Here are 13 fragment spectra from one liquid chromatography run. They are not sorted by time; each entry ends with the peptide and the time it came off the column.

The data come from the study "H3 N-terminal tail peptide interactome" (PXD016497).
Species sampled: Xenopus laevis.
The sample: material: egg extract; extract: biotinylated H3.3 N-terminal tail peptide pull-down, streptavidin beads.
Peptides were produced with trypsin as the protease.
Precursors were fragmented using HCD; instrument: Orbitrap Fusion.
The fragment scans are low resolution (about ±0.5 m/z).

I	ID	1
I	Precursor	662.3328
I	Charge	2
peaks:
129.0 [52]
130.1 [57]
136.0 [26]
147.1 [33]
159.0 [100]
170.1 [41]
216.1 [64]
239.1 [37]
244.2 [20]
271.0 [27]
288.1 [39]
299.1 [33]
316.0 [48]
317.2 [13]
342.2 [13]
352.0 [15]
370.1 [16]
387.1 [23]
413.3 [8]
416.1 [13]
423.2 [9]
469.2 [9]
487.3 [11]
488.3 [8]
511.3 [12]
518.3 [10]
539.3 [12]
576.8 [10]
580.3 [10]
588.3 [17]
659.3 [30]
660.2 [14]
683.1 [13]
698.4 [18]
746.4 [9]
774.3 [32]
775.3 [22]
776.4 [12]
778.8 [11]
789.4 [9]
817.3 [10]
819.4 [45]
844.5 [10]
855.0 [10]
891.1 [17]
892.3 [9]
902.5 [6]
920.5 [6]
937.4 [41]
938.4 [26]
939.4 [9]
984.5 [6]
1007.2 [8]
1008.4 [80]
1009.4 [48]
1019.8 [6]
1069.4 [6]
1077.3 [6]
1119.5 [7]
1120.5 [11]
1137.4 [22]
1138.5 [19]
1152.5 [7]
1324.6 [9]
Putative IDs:
* WEAYDATQLVK 0.99
Peak assignments: 147.1 -> y1 | 487.3 -> y4 | 588.3 -> y5 | 659.3 -> y6 | 774.3 -> y7 | 937.4 -> y8 | 1008.4 -> y9 | 1137.4 -> y10 | 316.0 -> b2 | 387.1 -> b3 | 129.0 -> y1-H2O | 342.2 -> y3-NH3 | 920.5 -> y8-NH3 | 1119.5 -> y10-H2O | 1120.5 -> y10-NH3 | 288.1 -> a2 | 469.2 -> y4-H2O or y8²⁺ | 136.0 -> Imm-Y | 660.2 -> y6 13C | 938.4 -> y8 13C | 1009.4 -> y9 13C | 1138.5 -> y10 13C
RT (min): 57.4

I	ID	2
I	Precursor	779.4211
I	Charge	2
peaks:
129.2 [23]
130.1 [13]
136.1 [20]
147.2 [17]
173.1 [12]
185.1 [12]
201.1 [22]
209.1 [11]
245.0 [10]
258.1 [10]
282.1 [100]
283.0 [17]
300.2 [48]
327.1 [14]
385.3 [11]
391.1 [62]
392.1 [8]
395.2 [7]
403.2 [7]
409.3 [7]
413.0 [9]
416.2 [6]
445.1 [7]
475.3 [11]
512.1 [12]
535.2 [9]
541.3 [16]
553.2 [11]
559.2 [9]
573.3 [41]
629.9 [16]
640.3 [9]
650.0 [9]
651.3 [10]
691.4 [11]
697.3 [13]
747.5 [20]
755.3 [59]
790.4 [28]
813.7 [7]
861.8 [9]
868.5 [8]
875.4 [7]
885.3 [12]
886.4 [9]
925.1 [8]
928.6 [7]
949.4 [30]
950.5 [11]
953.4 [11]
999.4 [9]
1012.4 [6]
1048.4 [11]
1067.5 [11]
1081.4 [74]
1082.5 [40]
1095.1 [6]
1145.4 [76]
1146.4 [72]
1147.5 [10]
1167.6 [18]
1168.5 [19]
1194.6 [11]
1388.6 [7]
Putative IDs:
* LSVLPVWEKDPM(+15.99)K 0.99
Peak assignments: 147.2 -> y1 | 391.1 -> y3 | 949.4 -> y7 | 475.3 -> y7²⁺ | 1048.4 -> y8 | 1145.4 -> y9 | 573.3 -> y9²⁺ | 629.9 -> y10²⁺ | 201.1 -> b2 | 300.2 -> b3 | 1167.6 -> b10 | 129.2 -> y1-H2O | 282.1 -> b3-H2O | 395.2 -> b4-H2O | 173.1 -> a2 | 385.3 -> a4 | 392.1 -> y3 13C | 950.5 -> y7 13C
RT (min): 50.7

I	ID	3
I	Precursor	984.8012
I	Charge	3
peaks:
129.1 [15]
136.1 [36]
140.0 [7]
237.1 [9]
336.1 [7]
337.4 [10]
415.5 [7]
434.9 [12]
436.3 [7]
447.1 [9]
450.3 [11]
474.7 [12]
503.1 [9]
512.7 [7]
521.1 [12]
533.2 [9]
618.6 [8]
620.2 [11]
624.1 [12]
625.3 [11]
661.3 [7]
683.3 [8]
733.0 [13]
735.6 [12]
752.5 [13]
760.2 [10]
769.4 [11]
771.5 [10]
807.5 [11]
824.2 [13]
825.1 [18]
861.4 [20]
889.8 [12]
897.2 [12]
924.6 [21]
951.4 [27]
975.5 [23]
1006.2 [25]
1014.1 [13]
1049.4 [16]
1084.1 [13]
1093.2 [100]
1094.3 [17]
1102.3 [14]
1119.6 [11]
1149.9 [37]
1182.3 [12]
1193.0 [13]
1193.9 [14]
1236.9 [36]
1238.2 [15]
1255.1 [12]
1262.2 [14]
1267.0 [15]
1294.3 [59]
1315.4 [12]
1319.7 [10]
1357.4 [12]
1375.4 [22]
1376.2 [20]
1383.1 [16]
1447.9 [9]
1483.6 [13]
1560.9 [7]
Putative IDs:
* TTYDSSLSSYTVPLEKDNTDEFRQR 0.99
Peak assignments: 735.6 -> y5 | 533.2 -> y8²⁺ | 824.2 -> y13²⁺ | 924.6 -> y15²⁺ | 1006.2 -> y16²⁺ | 1049.4 -> y17²⁺ | 1093.2 -> y18²⁺ | 1149.9 -> y19²⁺ | 1193.0 -> y20²⁺ | 1236.9 -> y21²⁺ | 1294.3 -> y22²⁺ | 1084.1 -> y18-H2O²⁺ | 951.4 -> y7 or y24³⁺ | 136.1 -> Imm-Y
RT (min): 53.7

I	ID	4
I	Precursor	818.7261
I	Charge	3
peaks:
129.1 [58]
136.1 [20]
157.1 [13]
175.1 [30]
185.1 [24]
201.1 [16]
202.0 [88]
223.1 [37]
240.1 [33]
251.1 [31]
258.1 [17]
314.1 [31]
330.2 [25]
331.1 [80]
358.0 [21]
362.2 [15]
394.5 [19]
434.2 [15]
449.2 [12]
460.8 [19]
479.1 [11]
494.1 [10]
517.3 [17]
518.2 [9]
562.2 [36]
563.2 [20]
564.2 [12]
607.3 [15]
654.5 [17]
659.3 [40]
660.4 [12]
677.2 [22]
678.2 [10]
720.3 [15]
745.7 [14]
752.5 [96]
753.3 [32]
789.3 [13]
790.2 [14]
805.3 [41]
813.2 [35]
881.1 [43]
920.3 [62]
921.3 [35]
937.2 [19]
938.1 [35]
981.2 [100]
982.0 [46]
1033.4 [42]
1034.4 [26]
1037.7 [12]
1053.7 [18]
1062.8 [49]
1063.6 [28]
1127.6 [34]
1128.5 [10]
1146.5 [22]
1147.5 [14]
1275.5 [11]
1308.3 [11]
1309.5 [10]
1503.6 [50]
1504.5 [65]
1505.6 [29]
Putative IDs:
* SNEYSIEKPMEILDQDKQMR 0.99
Peak assignments: 175.1 -> y1 | 434.2 -> y3 | 562.2 -> y4 | 677.2 -> y5 | 805.3 -> y6 | 920.3 -> y7 | 460.8 -> y7²⁺ | 1033.4 -> y8 | 517.3 -> y8²⁺ | 1146.5 -> y9 | 1275.5 -> y10 | 1503.6 -> y12 | 752.5 -> y12²⁺ | 881.1 -> y14²⁺ | 981.2 -> y16²⁺ | 1062.8 -> y17²⁺ | 202.0 -> b2 | 331.1 -> b3 | 494.1 -> b4 | 157.1 -> y1-H2O | 659.3 -> y5-H2O | 1053.7 -> y17-H2O²⁺ | 314.1 -> b3-NH3 | 654.5 -> y16³⁺ or b11²⁺ | 136.1 -> Imm-Y | 660.4 -> y5-H2O 13C | 678.2 -> y5 13C | 921.3 -> y7 13C | 1034.4 -> y8 13C | 1147.5 -> y9 13C
RT (min): 52.5

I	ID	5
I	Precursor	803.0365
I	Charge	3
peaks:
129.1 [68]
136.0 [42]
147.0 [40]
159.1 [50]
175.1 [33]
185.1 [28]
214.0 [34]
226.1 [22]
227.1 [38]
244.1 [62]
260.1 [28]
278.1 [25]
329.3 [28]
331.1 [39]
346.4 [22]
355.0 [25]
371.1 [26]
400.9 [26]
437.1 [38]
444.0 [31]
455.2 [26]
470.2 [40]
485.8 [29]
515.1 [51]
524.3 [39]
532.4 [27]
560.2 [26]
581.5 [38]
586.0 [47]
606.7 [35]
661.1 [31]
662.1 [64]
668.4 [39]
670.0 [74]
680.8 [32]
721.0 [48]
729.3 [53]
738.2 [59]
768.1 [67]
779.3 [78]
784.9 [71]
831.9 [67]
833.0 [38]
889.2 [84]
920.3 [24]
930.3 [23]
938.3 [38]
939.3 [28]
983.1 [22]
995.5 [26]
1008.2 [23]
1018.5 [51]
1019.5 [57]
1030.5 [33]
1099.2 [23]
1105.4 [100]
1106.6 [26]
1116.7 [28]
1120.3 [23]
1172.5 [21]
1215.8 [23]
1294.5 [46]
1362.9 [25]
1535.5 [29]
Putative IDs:
* ASGDSNVIENSDISPEMKEQEK 0.99
Peak assignments: 147.0 -> y1 | 1018.5 -> y8 | 1105.4 -> y9 | 768.1 -> y13²⁺ | 889.2 -> y15²⁺ | 995.5 -> y17²⁺ | 779.3 -> y21³⁺ | 159.1 -> b2 | 331.1 -> b4 | 129.1 -> y1-H2O | 938.3 -> y16²⁺ or b18²⁺ | 1106.6 -> y9 13C
RT (min): 33.2

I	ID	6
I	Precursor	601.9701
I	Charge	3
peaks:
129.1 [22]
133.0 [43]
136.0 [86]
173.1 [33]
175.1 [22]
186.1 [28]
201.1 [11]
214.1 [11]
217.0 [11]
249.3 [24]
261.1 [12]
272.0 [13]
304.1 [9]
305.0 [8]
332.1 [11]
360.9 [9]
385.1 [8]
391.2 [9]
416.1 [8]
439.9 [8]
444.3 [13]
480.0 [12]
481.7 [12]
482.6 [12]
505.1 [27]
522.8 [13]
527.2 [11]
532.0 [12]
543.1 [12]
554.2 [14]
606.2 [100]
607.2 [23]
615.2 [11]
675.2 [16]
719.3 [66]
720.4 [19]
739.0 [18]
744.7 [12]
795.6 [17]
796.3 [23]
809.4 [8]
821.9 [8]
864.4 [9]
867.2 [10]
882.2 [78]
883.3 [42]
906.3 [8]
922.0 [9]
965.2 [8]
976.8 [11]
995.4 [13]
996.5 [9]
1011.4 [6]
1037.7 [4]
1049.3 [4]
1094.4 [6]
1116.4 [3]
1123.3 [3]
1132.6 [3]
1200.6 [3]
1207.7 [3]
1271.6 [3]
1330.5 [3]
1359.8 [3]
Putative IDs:
* FTTSDSAVIYITCNLR 0.99
Peak assignments: 175.1 -> y1 | 505.1 -> y4 | 606.2 -> y5 | 719.3 -> y6 | 882.2 -> y7 | 995.4 -> y8 | 1094.4 -> y9 | 809.4 -> b8 | 543.1 -> b10²⁺ | 385.1 -> y3-NH3 | 864.4 -> y7-H2O | 675.2 -> y12-H2O²⁺ | 332.1 -> b3-H2O | 1271.6 -> a12 | 136.0 -> Imm-Y | 607.2 -> y5 13C | 720.4 -> y6 13C | 883.3 -> y7 13C | 996.5 -> y8 13C
RT (min): 85.4

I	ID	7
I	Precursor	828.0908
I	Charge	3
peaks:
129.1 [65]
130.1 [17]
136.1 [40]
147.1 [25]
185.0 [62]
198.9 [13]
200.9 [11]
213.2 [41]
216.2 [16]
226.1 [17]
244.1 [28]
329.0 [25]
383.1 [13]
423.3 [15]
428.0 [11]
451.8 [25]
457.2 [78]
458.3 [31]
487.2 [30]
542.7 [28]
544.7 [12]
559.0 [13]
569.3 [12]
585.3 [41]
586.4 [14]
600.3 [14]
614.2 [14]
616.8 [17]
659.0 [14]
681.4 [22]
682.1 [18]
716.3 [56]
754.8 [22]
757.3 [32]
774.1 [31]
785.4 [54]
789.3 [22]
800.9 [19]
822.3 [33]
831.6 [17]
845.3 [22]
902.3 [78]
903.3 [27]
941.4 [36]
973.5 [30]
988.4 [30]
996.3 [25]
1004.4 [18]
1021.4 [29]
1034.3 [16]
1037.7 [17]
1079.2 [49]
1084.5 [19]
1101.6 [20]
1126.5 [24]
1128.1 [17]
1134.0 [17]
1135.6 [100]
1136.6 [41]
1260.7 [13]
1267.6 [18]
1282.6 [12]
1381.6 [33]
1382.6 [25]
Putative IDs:
* VLIDVREYFMDQAGEMKPGRK 0.99
Peak assignments: 147.1 -> y1 | 457.2 -> y4 | 585.3 -> y5 | 716.3 -> y6 | 845.3 -> y7 | 902.3 -> y8 | 451.8 -> y8²⁺ | 973.5 -> y9 | 487.2 -> y9²⁺ | 1101.6 -> y10 | 1021.4 -> y17²⁺ | 681.4 -> y17³⁺ | 1079.2 -> y18²⁺ | 757.3 -> y19³⁺ | 213.2 -> b2 | 988.4 -> b8 | 1381.6 -> b11 | 129.1 -> y1-H2O | 1084.5 -> y10-NH3 | 1126.5 -> y19-H2O²⁺ | 1004.4 -> b17-H2O²⁺ | 185.0 -> a2 | 423.3 -> b4-H2O or y7²⁺ | 1135.6 -> b9 or y19²⁺ | 822.3 -> p-H2O³⁺ | 136.1 -> Imm-Y | 458.3 -> y4 13C | 586.4 -> y5 13C | 903.3 -> y8 13C | 1382.6 -> b11 13C
RT (min): 60.9

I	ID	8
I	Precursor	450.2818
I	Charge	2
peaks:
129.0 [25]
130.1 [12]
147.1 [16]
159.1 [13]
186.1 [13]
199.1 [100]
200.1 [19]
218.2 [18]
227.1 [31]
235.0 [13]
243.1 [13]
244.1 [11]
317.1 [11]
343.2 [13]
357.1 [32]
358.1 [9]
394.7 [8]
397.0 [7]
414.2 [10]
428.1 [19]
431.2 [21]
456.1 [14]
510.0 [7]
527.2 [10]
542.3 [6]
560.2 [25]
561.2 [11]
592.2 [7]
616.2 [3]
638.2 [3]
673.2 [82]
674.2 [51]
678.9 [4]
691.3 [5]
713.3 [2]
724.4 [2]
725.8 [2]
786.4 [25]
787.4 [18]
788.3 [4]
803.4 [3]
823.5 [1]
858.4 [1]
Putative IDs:
* LLLENVAK 0.99
Peak assignments: 147.1 -> y1 | 218.2 -> y2 | 317.1 -> y3 | 431.2 -> y4 | 560.2 -> y5 | 673.2 -> y6 | 786.4 -> y7 | 227.1 -> b2 | 129.0 -> y1-H2O | 414.2 -> y4-NH3 | 542.3 -> y5-H2O | 199.1 -> a2 | 561.2 -> y5 13C
RT (min): 37.1

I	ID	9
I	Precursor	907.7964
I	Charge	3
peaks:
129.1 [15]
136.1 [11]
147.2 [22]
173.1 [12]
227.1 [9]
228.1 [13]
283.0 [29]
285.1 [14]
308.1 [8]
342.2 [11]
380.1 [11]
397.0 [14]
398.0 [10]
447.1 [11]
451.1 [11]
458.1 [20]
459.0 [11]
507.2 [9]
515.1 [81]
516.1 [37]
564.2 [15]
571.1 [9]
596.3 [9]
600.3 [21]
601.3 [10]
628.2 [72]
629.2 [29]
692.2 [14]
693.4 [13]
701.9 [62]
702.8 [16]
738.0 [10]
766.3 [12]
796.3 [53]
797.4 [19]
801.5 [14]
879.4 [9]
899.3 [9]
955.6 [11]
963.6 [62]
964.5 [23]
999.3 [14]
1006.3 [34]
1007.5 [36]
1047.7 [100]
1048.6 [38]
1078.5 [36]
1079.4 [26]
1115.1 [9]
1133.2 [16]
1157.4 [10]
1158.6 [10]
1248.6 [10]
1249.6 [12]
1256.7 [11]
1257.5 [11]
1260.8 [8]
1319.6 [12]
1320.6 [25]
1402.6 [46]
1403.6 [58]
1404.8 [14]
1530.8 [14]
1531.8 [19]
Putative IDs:
* (+42.01)-MFHGIPAPANIGAPGNKPELYEEVK 0.99
Peak assignments: 147.2 -> y1 | 1006.3 -> y8 | 1248.6 -> y10 | 1402.6 -> y12 | 701.9 -> y12²⁺ | 1530.8 -> y14 | 766.3 -> y14²⁺ | 879.4 -> y16²⁺ | 963.6 -> y18²⁺ | 999.3 -> y19²⁺ | 1047.7 -> y20²⁺ | 458.1 -> b3 | 515.1 -> b4 | 628.2 -> b5 | 796.3 -> b7 | 447.1 -> b8²⁺ | 1078.5 -> b10 | 596.3 -> b11²⁺ | 1319.6 -> b13 | 129.1 -> y1-H2O | 228.1 -> y2-H2O | 136.1 -> Imm-Y | 516.1 -> b4 13C | 629.2 -> b5 13C | 797.4 -> b7 13C | 1079.4 -> b10 13C
RT (min): 76.1

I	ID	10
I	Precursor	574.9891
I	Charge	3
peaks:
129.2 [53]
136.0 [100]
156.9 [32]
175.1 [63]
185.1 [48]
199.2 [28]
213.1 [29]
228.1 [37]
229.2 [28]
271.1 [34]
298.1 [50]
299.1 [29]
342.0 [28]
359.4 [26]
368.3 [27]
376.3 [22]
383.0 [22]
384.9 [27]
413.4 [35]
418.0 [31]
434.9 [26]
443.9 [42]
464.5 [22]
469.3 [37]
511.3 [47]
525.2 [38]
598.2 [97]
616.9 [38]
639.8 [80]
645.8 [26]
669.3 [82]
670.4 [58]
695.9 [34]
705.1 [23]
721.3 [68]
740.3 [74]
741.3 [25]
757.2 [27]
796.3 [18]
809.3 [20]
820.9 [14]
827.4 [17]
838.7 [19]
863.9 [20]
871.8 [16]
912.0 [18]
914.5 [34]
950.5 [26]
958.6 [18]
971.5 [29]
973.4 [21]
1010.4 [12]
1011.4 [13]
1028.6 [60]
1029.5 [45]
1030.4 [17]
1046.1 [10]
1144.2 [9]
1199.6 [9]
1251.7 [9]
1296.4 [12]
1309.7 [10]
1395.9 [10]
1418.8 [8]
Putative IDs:
* IAIVGAGIGGSSAAYFLR 0.99
Peak assignments: 175.1 -> y1 | 598.2 -> y4 | 669.3 -> y5 | 740.3 -> y6 | 827.4 -> y7 | 914.5 -> y8 | 971.5 -> y9 | 1028.6 -> y10 | 185.1 -> b2 | 298.1 -> b3 | 199.2 -> b4²⁺ | 525.2 -> b6 | 1011.4 -> y10-NH3 | 156.9 -> a2 or y1-H2O | 809.3 -> b10 or y7-H2O | 136.0 -> Imm-Y | 741.3 -> y6 13C | 1029.5 -> y10 13C
RT (min): 83.7

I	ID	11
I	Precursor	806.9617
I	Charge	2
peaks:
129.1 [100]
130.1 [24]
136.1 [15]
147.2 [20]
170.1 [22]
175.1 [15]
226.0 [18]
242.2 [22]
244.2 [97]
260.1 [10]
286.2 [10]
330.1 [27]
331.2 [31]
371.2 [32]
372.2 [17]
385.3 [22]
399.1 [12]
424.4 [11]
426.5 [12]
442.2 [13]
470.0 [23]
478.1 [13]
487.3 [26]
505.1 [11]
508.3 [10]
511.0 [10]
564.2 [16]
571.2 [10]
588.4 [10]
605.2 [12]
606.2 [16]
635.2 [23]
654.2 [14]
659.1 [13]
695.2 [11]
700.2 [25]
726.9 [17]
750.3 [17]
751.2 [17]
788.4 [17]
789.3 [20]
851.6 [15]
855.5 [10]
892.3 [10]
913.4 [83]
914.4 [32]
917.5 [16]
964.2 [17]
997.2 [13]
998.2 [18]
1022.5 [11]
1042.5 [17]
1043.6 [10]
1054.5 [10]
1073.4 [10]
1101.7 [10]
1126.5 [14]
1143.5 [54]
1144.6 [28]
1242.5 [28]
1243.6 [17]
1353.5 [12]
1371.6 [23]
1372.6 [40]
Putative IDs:
* LKEVTEPLTDVQIK 0.99
Peak assignments: 147.2 -> y1 | 260.1 -> y2 | 487.3 -> y4 | 913.4 -> y8 | 1042.5 -> y9 | 1143.5 -> y10 | 1242.5 -> y11 | 1371.6 -> y12 | 750.3 -> y13²⁺ | 242.2 -> b2 | 371.2 -> b3 | 571.2 -> b5 | 700.2 -> b6 | 1126.5 -> b10 | 1353.5 -> b12 | 129.1 -> y1-H2O | 892.3 -> b8-H2O | 442.2 -> a4 | 914.4 -> y8 13C | 1043.6 -> y9 13C | 1144.6 -> y10 13C | 1243.6 -> y11 13C
RT (min): 43.0

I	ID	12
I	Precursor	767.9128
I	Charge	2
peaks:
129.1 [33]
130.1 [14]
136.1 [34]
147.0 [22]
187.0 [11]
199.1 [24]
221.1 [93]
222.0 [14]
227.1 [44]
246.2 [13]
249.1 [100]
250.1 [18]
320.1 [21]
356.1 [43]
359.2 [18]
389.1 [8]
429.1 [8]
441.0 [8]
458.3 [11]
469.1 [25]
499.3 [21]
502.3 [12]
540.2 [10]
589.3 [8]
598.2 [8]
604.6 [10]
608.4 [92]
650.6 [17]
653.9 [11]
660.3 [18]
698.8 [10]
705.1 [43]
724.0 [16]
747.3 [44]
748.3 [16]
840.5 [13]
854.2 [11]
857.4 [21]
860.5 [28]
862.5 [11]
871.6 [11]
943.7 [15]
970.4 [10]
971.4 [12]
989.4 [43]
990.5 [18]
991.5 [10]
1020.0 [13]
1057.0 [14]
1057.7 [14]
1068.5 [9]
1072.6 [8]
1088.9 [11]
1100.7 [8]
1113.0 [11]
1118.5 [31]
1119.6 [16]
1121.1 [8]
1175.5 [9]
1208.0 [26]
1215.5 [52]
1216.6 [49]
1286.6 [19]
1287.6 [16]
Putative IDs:
* TFAPEEISAMVLVK 0.99
Peak assignments: 147.0 -> y1 | 246.2 -> y2 | 359.2 -> y3 | 458.3 -> y4 | 589.3 -> y5 | 660.3 -> y6 | 747.3 -> y7 | 860.5 -> y8 | 989.4 -> y9 | 1118.5 -> y10 | 1215.5 -> y11 | 608.4 -> y11²⁺ | 1286.6 -> y12 | 249.1 -> b2 | 320.1 -> b3 | 129.1 -> y1-H2O | 441.0 -> y4-NH3 | 221.1 -> a2 | 389.1 -> a4 | 748.3 -> y7 13C | 990.5 -> y9 13C | 1119.6 -> y10 13C | 1216.6 -> y11 13C | 1287.6 -> y12 13C
RT (min): 86.0

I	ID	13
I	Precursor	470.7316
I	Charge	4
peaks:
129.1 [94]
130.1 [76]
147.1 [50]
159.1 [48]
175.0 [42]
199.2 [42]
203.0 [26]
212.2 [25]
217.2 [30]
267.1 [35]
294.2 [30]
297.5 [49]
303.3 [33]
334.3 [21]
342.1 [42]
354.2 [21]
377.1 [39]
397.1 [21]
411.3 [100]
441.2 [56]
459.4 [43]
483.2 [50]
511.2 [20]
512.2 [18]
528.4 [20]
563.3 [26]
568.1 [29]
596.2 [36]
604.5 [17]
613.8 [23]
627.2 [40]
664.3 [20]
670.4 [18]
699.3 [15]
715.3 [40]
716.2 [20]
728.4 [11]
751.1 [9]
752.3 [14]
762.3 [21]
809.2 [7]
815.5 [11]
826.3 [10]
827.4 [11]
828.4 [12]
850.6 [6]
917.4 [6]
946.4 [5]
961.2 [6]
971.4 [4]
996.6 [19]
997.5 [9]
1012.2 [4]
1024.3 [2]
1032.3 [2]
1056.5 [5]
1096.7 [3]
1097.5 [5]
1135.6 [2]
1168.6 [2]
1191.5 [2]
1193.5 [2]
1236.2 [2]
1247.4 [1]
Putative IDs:
* SEHELKPPFSTWM(+15.99)FK 0.99
Peak assignments: 147.1 -> y1 | 294.2 -> y2 | 441.2 -> y3 | 728.4 -> y5 | 815.5 -> y6 | 699.3 -> y11²⁺ | 217.2 -> b2 | 354.2 -> b3 | 483.2 -> b4 | 596.2 -> b5 | 411.3 -> b7²⁺ | 459.4 -> b8²⁺ | 129.1 -> y1-H2O | 627.2 -> y4 or b11²⁺ | 159.1 -> Imm-W
RT (min): 50.6